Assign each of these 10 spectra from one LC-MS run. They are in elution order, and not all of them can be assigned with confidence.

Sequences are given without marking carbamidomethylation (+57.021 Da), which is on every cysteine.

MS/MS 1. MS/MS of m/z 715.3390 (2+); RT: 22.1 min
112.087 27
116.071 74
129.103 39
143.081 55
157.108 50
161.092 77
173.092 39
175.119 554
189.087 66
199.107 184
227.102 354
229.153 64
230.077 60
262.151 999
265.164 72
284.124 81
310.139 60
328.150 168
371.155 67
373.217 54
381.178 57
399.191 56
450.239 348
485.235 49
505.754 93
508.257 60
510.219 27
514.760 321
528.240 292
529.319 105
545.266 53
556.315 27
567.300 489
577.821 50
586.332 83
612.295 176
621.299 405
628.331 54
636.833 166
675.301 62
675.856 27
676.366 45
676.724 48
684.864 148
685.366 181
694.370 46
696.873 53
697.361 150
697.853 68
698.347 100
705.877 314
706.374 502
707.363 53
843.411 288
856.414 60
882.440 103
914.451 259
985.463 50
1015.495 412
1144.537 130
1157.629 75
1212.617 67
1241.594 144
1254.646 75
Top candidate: STPETAEFPASHR
Est. probability: 0.99
Modifications: none | Protein: Oxidoreductase (FRAAL2477, Q0RMX0) | Cleavage: one end was not made by the enzyme | Order not fixed by the main ion series: S1-T2, E7-F8, P9-H12
Labelled peaks: 175.119 -> y(1) +R, 567.300 -> y(5), 843.411 -> y(7) +EF, 914.451 -> y(8) +A, 1015.495 -> y(9) +T, 1144.537 -> y(10) +E, 1241.594 -> y(11) +P, 621.299 -> y(11) 2+, 189.087 -> b(2) +ST, 157.108 -> y(1)-H2O, 612.295 -> y(11)-H2O 2+, 161.092 -> a(2), 310.139 -> internal-TPE-H2O, 328.150 -> internal-TPE, 675.301 -> internal-PETAEF, 112.087 -> R-NH3 immonium

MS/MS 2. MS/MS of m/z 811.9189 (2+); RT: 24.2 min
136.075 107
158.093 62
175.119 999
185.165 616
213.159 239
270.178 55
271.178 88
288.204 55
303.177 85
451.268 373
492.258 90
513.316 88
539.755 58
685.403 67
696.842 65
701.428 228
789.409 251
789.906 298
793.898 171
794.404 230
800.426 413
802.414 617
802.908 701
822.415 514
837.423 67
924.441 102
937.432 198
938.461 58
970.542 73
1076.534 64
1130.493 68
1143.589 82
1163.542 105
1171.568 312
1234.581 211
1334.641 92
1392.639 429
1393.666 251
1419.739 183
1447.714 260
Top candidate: VIGTASRDNQEYLR picked at isotope +1
Est. probability: 0.99
Modifications: none | Protein: Oxidoreductase (FRAAL3434, Q0RK80) | Order not fixed by the main ion series: V1-I2, T4-R7, N9-E11
Labelled peaks: 175.119 -> y(1) +R, 288.204 -> y(2) +L, 451.268 -> y(3) +Y, 822.415 -> y(6) +NQE, 937.432 -> y(7) +D, 213.159 -> b(2) +VI, 270.178 -> b(3) +G, 685.403 -> b(7), 800.426 -> b(8) +D, 1171.568 -> b(11) +NQE, 1334.641 -> b(12) +Y, 1447.714 -> b(13) +L, 158.093 -> y(1)-NH3, 271.178 -> y(2)-NH3, 1163.542 -> y(9)-NH3, 1234.581 -> y(10)-NH3, 1392.639 -> y(12)-NH3, 696.842 -> y(12)-NH3 2+, 185.165 -> a(2), 802.414 -> prec-H2O 2+, 802.908 -> prec-NH3 2+, 136.075 -> Y immonium

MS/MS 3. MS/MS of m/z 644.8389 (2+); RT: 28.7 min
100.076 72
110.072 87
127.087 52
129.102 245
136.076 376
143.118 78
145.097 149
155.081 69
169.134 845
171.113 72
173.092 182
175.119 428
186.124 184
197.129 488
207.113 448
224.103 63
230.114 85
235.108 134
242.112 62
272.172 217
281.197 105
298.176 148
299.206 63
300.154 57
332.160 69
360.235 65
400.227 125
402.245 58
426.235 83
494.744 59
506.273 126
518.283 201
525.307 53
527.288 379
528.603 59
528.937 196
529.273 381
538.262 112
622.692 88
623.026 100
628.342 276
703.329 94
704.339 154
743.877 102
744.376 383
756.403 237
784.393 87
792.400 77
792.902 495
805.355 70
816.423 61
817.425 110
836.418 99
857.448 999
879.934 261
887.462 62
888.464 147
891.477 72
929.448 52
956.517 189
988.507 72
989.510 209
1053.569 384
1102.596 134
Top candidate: AYPVTQVEQPR picked at isotope +1
Est. probability: 0.99
Modifications: none | Protein: Protease HtpX homolog (htpX, Q0RRU7) | Order not fixed by the main ion series: A1-Y2
Labelled peaks: 175.119 -> y(1) +R, 272.172 -> y(2) +P, 400.227 -> y(3) +Q, 529.273 -> y(4) +E, 628.342 -> y(5) +V, 756.403 -> y(6) +Q, 857.448 -> y(7) +T, 956.517 -> y(8) +V, 1053.569 -> y(9) +P, 527.288 -> y(9) 2+, 235.108 -> b(2) +AY, 332.160 -> b(3) +P, 518.283 -> y(9)-H2O 2+, 207.113 -> a(2), 169.134 -> internal-PV-CO, 197.129 -> internal-PV, 230.114 -> internal-TQ, 298.176 -> internal-PVT, 426.235 -> internal-PVTQ, 525.307 -> internal-PVTQV, 136.076 -> Y immonium

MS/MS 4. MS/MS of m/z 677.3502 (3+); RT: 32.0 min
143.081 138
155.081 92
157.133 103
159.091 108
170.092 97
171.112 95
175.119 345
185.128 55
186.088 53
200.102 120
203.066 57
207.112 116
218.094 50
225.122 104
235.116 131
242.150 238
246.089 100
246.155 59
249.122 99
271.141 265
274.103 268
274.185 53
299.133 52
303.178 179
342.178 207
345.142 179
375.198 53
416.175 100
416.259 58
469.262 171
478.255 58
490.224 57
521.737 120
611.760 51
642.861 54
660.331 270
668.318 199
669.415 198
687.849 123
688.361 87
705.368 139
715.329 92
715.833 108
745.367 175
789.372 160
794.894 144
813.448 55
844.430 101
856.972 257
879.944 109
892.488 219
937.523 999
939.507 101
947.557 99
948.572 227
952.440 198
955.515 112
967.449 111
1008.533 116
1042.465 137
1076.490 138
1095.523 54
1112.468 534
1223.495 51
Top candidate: AAQAVVDYANAHLGGLHGHK picked at isotope +1
Est. probability: 0.90
Modifications: none | Protein: Branched-chain amino acid ABC transporter, amino acid-binding protein (FRAAL3527, Q0RJZ0) | Order not fixed by the main ion series: Y8-A11, H12-L13, G14-L16, H17-K20
Labelled peaks: 478.255 -> y(4), 705.368 -> y(7) +GGL, 955.515 -> y(9) +HL, 687.849 -> y(13) 2+, 745.367 -> y(14) 2+ +D, 794.894 -> y(15) 2+ +V, 844.430 -> y(16) 2+ +V, 879.944 -> y(17) 2+ +A, 143.081 -> b(2) +AA, 271.141 -> b(3) +Q, 342.178 -> b(4) +A, 688.361 -> y(7)-NH3

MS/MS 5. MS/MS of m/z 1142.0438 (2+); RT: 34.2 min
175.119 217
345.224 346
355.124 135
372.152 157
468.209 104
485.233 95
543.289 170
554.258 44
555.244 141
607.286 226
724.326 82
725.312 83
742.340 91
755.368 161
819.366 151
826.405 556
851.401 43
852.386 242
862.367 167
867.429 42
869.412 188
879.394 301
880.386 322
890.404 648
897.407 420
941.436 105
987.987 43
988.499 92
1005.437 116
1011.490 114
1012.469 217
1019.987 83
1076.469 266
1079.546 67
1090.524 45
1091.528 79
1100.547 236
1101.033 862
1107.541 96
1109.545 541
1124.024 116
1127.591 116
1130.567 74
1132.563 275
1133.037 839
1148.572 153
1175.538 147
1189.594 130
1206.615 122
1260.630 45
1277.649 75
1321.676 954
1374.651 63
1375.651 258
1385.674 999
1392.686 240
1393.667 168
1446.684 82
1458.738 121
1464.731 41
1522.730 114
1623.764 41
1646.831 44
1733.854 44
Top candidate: QDQLSSTHPIVADAPDM[+15.9949]DAVR picked at isotope +1
Est. probability: 0.99
Modifications: oxidation on M17 | Protein: Aminopeptidase N (FRAAL1858, Q0RPM3) | Order not fixed by the main ion series: Q1-Q3, S5-T7, P9-I10, P15-D16, M17-D18, A19-V20
Labelled peaks: 175.119 -> y(1) +R, 345.224 -> y(3) +AV, 607.286 -> y(5) +M[+15.9949]D, 819.366 -> y(7) +PD, 890.404 -> y(8) +A, 1005.437 -> y(9) +D, 1076.469 -> y(10) +A, 1175.538 -> y(11) +V, 1385.674 -> y(13) +PI, 1522.730 -> y(14) +H, 372.152 -> b(3) +QDQ, 485.233 -> b(4) +L, 897.407 -> b(8), 1107.541 -> b(10) +PI, 1206.615 -> b(11) +V, 1277.649 -> b(12) +A, 1392.686 -> b(13) +D, 543.289 -> y(5)-CH4SO, 755.368 -> y(7)-CH4SO, 826.405 -> y(8)-CH4SO, 941.436 -> y(9)-CH4SO, 1012.469 -> y(10)-CH4SO, 1321.676 -> y(13)-CH4SO, 1458.738 -> y(14)-CH4SO, 1733.854 -> y(17)-CH4SO, 1011.490 -> y(19)-NH3 2+, 355.124 -> b(3)-NH3, 468.209 -> b(4)-NH3, 554.258 -> b(5)-H2O, 555.244 -> b(5)-NH3, 742.340 -> b(7)-H2O, 879.394 -> b(8)-H2O, 880.386 -> b(8)-NH3, 1090.524 -> b(10)-NH3, 1189.594 -> b(11)-NH3, 1260.630 -> b(12)-NH3, 1375.651 -> b(13)-NH3, 1446.684 -> b(14)-NH3, 869.412 -> a(8), 1079.546 -> a(10), 1109.545 -> prec-CH4SO 2+, 1133.037 -> prec-NH3 2+, 1091.528 -> b(10)-NH3 13C

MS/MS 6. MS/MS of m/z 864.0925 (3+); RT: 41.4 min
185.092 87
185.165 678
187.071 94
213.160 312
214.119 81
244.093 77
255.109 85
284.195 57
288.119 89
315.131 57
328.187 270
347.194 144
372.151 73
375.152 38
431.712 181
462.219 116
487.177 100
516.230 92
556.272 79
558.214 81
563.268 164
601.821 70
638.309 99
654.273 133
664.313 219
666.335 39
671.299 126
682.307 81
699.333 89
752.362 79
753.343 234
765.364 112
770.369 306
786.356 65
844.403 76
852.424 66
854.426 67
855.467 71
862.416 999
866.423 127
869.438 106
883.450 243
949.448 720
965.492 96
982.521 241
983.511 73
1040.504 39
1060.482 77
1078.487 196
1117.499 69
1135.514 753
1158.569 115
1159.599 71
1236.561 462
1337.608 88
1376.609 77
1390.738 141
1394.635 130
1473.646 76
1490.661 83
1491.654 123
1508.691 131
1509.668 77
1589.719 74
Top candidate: LVDAGNEALVVNGTTGESPTTTDAEK picked at isotope +1
Est. probability: 0.98
Modifications: none | Protein: 4-hydroxy-tetrahydrodipicolinate synthase (dapA, Q0RDU6) | Order not fixed by the main ion series: L1-V2, A4-E7, V11-N12, A24-K26
Labelled peaks: 347.194 -> y(3) +AEK, 462.219 -> y(4) +D, 563.268 -> y(5) +T, 664.313 -> y(6) +T, 765.364 -> y(7) +T, 862.416 -> y(8) +P, 431.712 -> y(8) 2+, 949.448 -> y(9) +S, 1078.487 -> y(10) +E, 1135.514 -> y(11) +G, 1236.561 -> y(12) +T, 1337.608 -> y(13) +T, 1394.635 -> y(14) +G, 213.160 -> b(2) +LV, 328.187 -> b(3) +D, 699.333 -> b(7), 770.369 -> b(8) +A, 883.450 -> b(9) +L, 982.521 -> b(10) +V, 844.403 -> y(8)-H2O, 1060.482 -> y(10)-H2O, 1117.499 -> y(11)-H2O, 1376.609 -> y(14)-H2O, 1490.661 -> y(15)-H2O, 1491.654 -> y(15)-NH3, 1589.719 -> y(16)-H2O, 682.307 -> b(7)-NH3, 752.362 -> b(8)-H2O, 753.343 -> b(8)-NH3, 866.423 -> b(9)-NH3, 965.492 -> b(10)-NH3, 185.165 -> a(2), 185.092 -> internal-SP, 187.071 -> internal-DA, 214.119 -> internal-VN, 244.093 -> internal-NE, 284.195 -> internal-ALV, 288.119 -> internal-TGE, 315.131 -> internal-NEA, 372.151 -> internal-AGNE, 375.152 -> internal-TGES, 516.230 -> internal-PTTTD

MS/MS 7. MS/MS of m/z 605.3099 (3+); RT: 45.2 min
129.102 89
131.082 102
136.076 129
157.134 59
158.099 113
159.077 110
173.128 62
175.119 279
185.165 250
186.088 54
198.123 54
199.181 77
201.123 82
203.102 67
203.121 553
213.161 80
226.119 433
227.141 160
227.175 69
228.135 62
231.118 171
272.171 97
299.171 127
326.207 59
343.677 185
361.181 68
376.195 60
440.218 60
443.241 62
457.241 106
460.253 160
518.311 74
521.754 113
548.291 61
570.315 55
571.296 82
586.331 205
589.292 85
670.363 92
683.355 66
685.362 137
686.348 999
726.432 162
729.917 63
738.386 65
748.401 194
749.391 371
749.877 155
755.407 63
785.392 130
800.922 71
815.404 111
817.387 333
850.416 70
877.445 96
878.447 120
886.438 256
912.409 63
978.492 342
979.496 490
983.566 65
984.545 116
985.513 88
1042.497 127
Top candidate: SAINAIANPQM[+15.9949]PEVGER picked at isotope +1
Est. probability: 0.75
Close rivals: SAINAIANP[+15.9949]QMPEVGER picked at isotope +1 (0.15)
These differ only in where the modification sits.
Protein: Polyribonucleotide nucleotidyltransferase (pnp, Q0RDT1)
Labelled peaks under the best match: 175.119 -> y(1) +R, 361.181 -> y(3) +GE, 460.253 -> y(4) +V, 589.292 -> y(5) +E, 686.348 -> y(6) +P, 343.677 -> y(6) 2+, 159.077 -> b(2) +SA, 457.241 -> b(5) +INA, 755.407 -> b(8) +IAN, 440.218 -> b(5)-NH3, 738.386 -> b(8)-NH3, 131.082 -> a(2), 299.171 -> internal-AIN

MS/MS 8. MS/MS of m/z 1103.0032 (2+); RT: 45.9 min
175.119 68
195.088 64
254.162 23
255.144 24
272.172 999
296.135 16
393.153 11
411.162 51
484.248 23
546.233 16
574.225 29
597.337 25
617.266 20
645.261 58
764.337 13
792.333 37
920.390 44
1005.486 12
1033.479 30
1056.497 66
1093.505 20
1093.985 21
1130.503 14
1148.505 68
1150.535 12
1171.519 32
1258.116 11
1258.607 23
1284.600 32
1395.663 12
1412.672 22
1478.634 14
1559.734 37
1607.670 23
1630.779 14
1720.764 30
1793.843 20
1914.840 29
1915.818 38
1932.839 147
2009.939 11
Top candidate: HGTDYAFQLDGGSEELPDPR picked at isotope +1
Est. probability: 0.99
Modifications: none | Protein: Malto-oligosyltrehalose trehalohydrolase (treZ, Q0RNX1) | Order not fixed by the main ion series: H1-G2, G11-E14, P17-D18
Labelled peaks: 175.119 -> y(1) +R, 272.172 -> y(2) +P, 484.248 -> y(4) +PD, 597.337 -> y(5) +L, 1056.497 -> y(10), 1171.519 -> y(11) +D, 1284.600 -> y(12) +L, 1412.672 -> y(13) +Q, 1559.734 -> y(14) +F, 1630.779 -> y(15) +A, 1793.843 -> y(16) +Y, 2009.939 -> y(18) +TD, 195.088 -> b(2) +HG, 296.135 -> b(3) +T, 411.162 -> b(4) +D, 574.225 -> b(5) +Y, 645.261 -> b(6) +A, 792.333 -> b(7) +F, 920.390 -> b(8) +Q, 1033.479 -> b(9) +L, 1148.505 -> b(10) +D, 1478.634 -> b(14), 1607.670 -> b(15) +E, 1720.764 -> b(16) +L, 1932.839 -> b(18) +PD, 254.162 -> y(2)-H2O, 255.144 -> y(2)-NH3, 1395.663 -> y(13)-NH3, 393.153 -> b(4)-H2O, 1130.503 -> b(10)-H2O, 1914.840 -> b(18)-H2O, 1915.818 -> b(18)-NH3, 546.233 -> a(5), 617.266 -> a(6), 764.337 -> a(7), 1005.486 -> a(9), 1093.505 -> prec-H2O 2+, 1093.985 -> prec-NH3 2+

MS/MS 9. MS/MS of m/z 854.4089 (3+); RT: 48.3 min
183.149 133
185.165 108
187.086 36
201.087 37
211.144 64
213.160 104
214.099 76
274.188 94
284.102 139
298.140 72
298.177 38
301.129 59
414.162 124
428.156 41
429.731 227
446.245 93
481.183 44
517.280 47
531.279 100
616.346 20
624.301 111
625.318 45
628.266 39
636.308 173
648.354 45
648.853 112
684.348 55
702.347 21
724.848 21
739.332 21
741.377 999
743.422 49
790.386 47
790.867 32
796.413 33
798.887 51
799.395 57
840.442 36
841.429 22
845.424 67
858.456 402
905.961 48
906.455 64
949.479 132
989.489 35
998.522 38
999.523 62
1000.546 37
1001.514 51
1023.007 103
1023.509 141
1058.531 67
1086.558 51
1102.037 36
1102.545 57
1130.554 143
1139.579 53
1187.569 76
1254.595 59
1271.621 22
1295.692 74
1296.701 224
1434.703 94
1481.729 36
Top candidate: WNGSAFSTLDPIPSNDPNATGSRR picked at isotope +1
Est. probability: 0.90
Modifications: none | Protein: non-specific serine/threonine protein kinase (FRAAL4415, Q0RHH0) | Order not fixed by the main ion series: T8-L9, P11-I12, P13-D16, P17-R24
Labelled peaks: 858.456 -> y(8), 429.731 -> y(8) 2+, 1271.621 -> y(12), 636.308 -> y(12) 2+, 1481.729 -> y(14) +PI, 741.377 -> y(14) 2+, 798.887 -> y(15) 2+ +D, 905.961 -> y(17) 2+ +TL, 949.479 -> y(18) 2+ +S, 1023.007 -> y(19) 2+ +F, 1058.531 -> y(20) 2+ +A, 1102.037 -> y(21) 2+ +S, 1130.554 -> y(22) 2+ +G, 1187.569 -> y(23) 2+ +N, 301.129 -> b(2) +WN, 840.442 -> y(8)-H2O, 841.429 -> y(8)-NH3, 1254.595 -> y(12)-NH3, 684.348 -> y(13)-NH3 2+, 790.386 -> y(15)-NH3 2+, 284.102 -> b(2)-NH3, 428.156 -> b(4)-NH3, 183.149 -> internal-PI-CO, 211.144 -> internal-PI, 298.177 -> internal-IPS, 414.162 -> internal-PSND, 624.301 -> internal-PIPSND, 799.395 -> y(15) 2+ 13C, 906.455 -> y(17) 2+ 13C, 1023.509 -> y(19) 2+ 13C, 1102.545 -> y(21) 2+ 13C

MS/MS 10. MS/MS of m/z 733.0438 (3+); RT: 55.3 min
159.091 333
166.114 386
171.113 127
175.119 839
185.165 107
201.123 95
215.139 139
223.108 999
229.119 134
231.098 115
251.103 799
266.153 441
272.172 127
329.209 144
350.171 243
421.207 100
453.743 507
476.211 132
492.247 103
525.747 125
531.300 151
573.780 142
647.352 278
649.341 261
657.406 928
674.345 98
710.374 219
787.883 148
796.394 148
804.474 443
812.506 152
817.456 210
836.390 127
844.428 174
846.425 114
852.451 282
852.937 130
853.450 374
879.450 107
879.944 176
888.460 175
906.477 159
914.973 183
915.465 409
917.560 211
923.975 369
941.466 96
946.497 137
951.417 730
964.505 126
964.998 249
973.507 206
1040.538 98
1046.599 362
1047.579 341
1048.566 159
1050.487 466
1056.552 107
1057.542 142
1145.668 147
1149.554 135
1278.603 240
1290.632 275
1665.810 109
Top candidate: SYVAAIGDRLEDFLDAERR picked at isotope +1
Est. probability: 0.99
Modifications: none | Protein: Methyltransferase type 11 domain-containing protein (FRAAL0970, Q0RS29) | Order not fixed by the main ion series: S1-Y2, G7-D8, R9-D12, F13-D15, A16-E17
Labelled peaks: 175.119 -> y(1) +R, 166.114 -> y(2) 2+ +R, 531.300 -> y(4) +AE, 266.153 -> y(4) 2+, 906.477 -> y(7) +FLD, 453.743 -> y(7) 2+, 710.374 -> y(11) 2+, 796.394 -> y(13) 2+ +GD, 852.937 -> y(14) 2+ +I, 888.460 -> y(15) 2+ +A, 923.975 -> y(16) 2+ +A, 973.507 -> y(17) 2+ +V, 649.341 -> y(17) 3+, 251.103 -> b(2) +SY, 350.171 -> b(3) +V, 421.207 -> b(4) +A, 492.247 -> b(5) +A, 1290.632 -> b(12), 1665.810 -> b(15) +FLD, 787.883 -> y(13)-NH3 2+, 844.428 -> y(14)-NH3 2+, 879.450 -> y(15)-H2O 2+, 879.944 -> y(15)-NH3 2+, 914.973 -> y(16)-H2O 2+, 964.505 -> y(17)-H2O 2+, 964.998 -> y(17)-NH3 2+, 915.465 -> b(9)-H2O, 223.108 -> a(2), 171.113 -> internal-VA, 201.123 -> internal-LD-CO, 229.119 -> internal-LD

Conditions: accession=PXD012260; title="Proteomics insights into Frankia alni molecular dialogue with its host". The sample was prepared from Frankia alni ACN14a. Sample conditions: strain: ACN14a. Proteins were subjected to digestion with trypsin. Mass spectrometer: Q Exactive.